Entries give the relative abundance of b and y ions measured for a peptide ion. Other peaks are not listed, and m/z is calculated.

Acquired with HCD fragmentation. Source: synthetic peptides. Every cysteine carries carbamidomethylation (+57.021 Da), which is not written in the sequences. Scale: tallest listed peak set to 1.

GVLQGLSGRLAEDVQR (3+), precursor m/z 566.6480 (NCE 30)
157.097 0.084 b2
175.119 0.026 y1
270.181 0.071 b3
303.178 0.009 y2
398.240 0.010 b4
402.246 0.085 y3
455.261 0.003 b5
493.773 0.002 y8++
517.273 0.029 y4
522.283 0.068 y9++
565.799 0.178 y10++
622.341 0.090 y11++
646.315 0.026 y5
650.852 1.000 y12++
714.881 0.576 y13++
717.353 0.022 y6
762.412 0.005 b15++
771.423 0.390 y14++
830.437 0.015 y7

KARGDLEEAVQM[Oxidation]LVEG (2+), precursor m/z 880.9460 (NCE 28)
205.082 0.039 y2
304.150 0.039 y3
356.240 0.020 b3
450.233 0.020 b8++
485.751 0.040 b9++
528.289 0.078 b5
535.285 0.081 b10++
564.270 0.056 y5
599.315 0.233 b11++
672.832 0.813 b12++
692.328 0.088 y6
729.375 1.000 b13++
770.416 0.166 b7
778.909 0.941 b14++
843.430 0.519 b15++
862.434 0.126 y8
899.458 0.113 b8
970.495 0.140 b9
1069.564 0.289 b10
1197.622 0.114 b11
1344.658 0.051 b12

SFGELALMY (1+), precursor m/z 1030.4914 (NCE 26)
182.081 0.006 y1
235.108 0.051 b2
292.129 0.035 b3
313.122 0.135 y2
421.172 0.242 b4
426.206 0.047 y3
497.243 0.058 y4
534.256 0.282 b5
605.293 1.000 b6
610.327 0.058 y5
718.377 0.876 b7
739.370 0.005 y6
796.391 0.020 y7
849.417 0.363 b8

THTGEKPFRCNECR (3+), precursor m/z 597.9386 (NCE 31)
175.119 0.014 y1
239.114 0.444 b2
335.150 0.080 y2
340.162 0.048 b3
526.226 0.014 b5
569.748 0.040 y8++
633.795 0.115 y9++
698.316 0.027 y10++
726.827 0.298 y11++
729.333 0.026 b12++
777.351 1.000 y12++

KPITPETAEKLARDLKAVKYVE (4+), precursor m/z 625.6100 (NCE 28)
148.060 0.795 y1
226.155 0.122 b2
247.129 0.189 y2
339.239 0.206 b3
410.192 0.039 y3
418.747 0.036 y7++
440.287 0.111 b4
475.289 0.379 y8++
511.643 0.084 y13+++
517.623 0.040 b14+++
538.287 0.145 y4
554.658 0.031 y14+++
555.317 0.054 b15+++
578.337 0.074 y15+++
598.016 0.130 b16+++
612.019 0.243 y16+++
637.356 0.061 y5
646.372 0.125 y11++
654.718 0.047 b18+++
666.382 0.131 b6
687.384 0.376 y18+++
697.416 0.090 b19+++
708.393 0.182 y6
721.067 0.357 y19+++
751.770 0.133 b20+++
758.762 0.093 y20+++
766.962 0.116 y13++
775.930 0.363 b14++
784.793 0.066 b21+++
791.113 1.000 y21+++
831.483 0.107 y14++
838.467 0.189 b8
917.525 0.072 y16++
967.509 0.059 b9
1030.573 0.277 y18++
1081.097 0.157 y19++

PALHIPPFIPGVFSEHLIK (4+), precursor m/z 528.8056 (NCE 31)
147.113 0.176 y1
169.097 0.030 b2
210.124 0.039 b4++
260.197 0.077 y2
266.666 0.088 b5++
282.181 0.042 b3
315.192 0.206 b6++
363.711 0.197 y6++
363.719 0.197 b7++
373.281 0.062 y3
376.213 0.421 y10+++
419.240 0.645 b4
437.245 0.428 y7++
437.253 0.428 b8++
493.795 0.095 b9++
495.282 0.080 y13+++
510.340 0.074 y4
515.290 0.059 y9++
527.633 0.649 y14+++
532.324 0.745 b5
563.816 1.000 y10++
565.327 0.056 y15+++
570.832 0.086 b11++
620.358 0.087 y11++
620.366 0.087 b12++
629.377 0.044 b6
639.382 0.063 y5
726.414 0.336 y6
742.419 0.082 y13++
790.945 0.228 y14++
873.483 0.910 y7
873.498 0.910 b8
972.551 0.048 y8
972.559 0.048 y17++
986.582 0.147 b9
1029.573 0.103 y9
1126.625 0.250 y10

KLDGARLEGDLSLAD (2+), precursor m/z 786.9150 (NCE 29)
134.045 0.059 y1
205.082 0.218 y2
242.186 0.056 b2
318.166 0.068 y3
357.213 0.102 b3
405.198 0.029 y4
442.253 0.032 b8++
518.282 0.021 y5
528.278 0.277 b10++
584.820 0.268 b11++
628.336 1.000 b12++
641.373 0.061 b6
684.878 0.765 b13++
720.396 0.634 b14++
754.457 0.036 b7
883.500 0.102 b8
1055.548 0.213 b10
1088.558 0.021 y10
1168.632 0.110 b11
1216.617 0.093 y12
1255.664 0.177 b12
1331.644 0.091 y13
1368.748 0.048 b13
1444.728 0.038 y14

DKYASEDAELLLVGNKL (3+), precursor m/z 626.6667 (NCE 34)
132.102 0.600 y1
244.129 0.142 b2
260.197 0.455 y2
283.134 0.354 b5++
374.240 0.148 y3
407.193 0.062 b3
431.261 0.865 y4
440.688 0.061 b8++
478.230 0.197 b4
530.330 1.000 y5
643.414 0.724 y6
694.304 0.107 b6
756.498 0.255 y7
809.331 0.176 b7
869.582 0.088 y8
880.368 0.214 b8
1009.411 0.679 b9
1122.495 0.446 b10
1235.579 0.128 b11

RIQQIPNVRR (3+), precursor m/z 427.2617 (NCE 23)
175.119 0.304 y1
263.658 0.198 b4++
321.196 0.524 y5++
331.220 0.082 y2
398.251 0.195 b3
505.796 0.065 y8++
526.310 1.000 b4
544.331 0.097 y4
553.333 0.623 b9++
562.338 0.616 y9++
639.394 0.434 b5
641.384 0.758 y5

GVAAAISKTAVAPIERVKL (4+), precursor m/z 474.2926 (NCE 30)
132.102 0.127 y1
157.097 0.412 b2
228.134 0.151 b3
258.187 0.008 y4++
260.197 0.054 y2
299.171 0.030 b4
322.708 0.009 y5++
359.265 0.009 y3
370.208 0.023 b5
379.250 0.010 y6++
427.777 1.000 y7++
442.282 0.016 y12+++
463.295 0.250 y8++
471.293 0.096 y13+++
483.293 0.016 b6
508.987 0.083 y14+++
512.829 0.028 y9++
515.366 0.041 y4
532.666 0.184 y15+++
548.348 0.034 y10++
556.345 0.162 y16+++
580.024 0.294 y17+++
598.872 0.072 y11++
644.409 0.207 y5
662.919 0.065 y12++
690.398 0.012 b15++
698.420 0.020 b8
706.435 0.244 y13++
757.493 0.164 y6
762.977 0.098 y14++
768.449 0.021 b16++
798.496 0.174 y15++
834.014 0.026 y16++
854.546 0.728 y7
870.504 0.009 b10
925.583 0.161 y8
1024.651 0.040 y9
1095.688 0.029 y10
1196.736 0.034 y11

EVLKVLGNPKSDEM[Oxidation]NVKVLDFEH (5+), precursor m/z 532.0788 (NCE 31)
156.077 1.000 y1
216.598 0.017 y3++
229.118 0.047 b2
274.111 0.010 y4++
285.119 0.099 y2
330.653 0.012 y5++
380.187 0.027 y6++
432.188 0.188 y3
444.235 0.131 y7++
493.769 0.049 y8++
547.215 0.246 y4
550.790 0.138 y9++
601.958 0.223 y15+++
624.308 0.039 y10++
639.972 0.019 y16+++
658.979 0.150 y17+++
660.299 0.117 y5
666.363 0.023 b18+++
688.829 0.024 y11++
696.674 0.101 y18+++
729.697 0.104 y19+++
759.367 0.126 y6
772.395 0.041 y20+++
789.859 0.101 y13++
853.906 0.022 y14++
887.462 0.072 y7